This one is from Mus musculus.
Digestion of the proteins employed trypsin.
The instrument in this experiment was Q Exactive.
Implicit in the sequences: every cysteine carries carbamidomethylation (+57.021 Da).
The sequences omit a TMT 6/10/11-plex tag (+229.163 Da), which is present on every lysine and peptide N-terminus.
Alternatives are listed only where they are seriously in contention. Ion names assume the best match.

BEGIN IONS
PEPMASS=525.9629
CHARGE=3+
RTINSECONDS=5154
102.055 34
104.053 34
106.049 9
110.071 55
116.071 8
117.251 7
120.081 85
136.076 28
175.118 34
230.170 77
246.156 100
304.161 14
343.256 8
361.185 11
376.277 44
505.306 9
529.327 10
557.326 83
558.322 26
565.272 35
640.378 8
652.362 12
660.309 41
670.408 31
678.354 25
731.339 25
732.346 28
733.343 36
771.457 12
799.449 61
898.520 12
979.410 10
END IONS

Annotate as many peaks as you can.
102.055 -> immonium E | 120.081 -> immonium F | 175.118 -> y1 | 230.170 -> tag ion | 246.156 -> y2 | 361.185 -> y3 | 529.327 -> a4 | 557.326 -> b4 | 565.272 -> y5 | 670.408 -> b5 | 678.354 -> y6 | 771.457 -> a6 | 799.449 -> b6 | 898.520 -> b7

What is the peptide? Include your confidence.
VGGNIEVLGFN(deam)AR
Posterior probability: 99%
Next best: -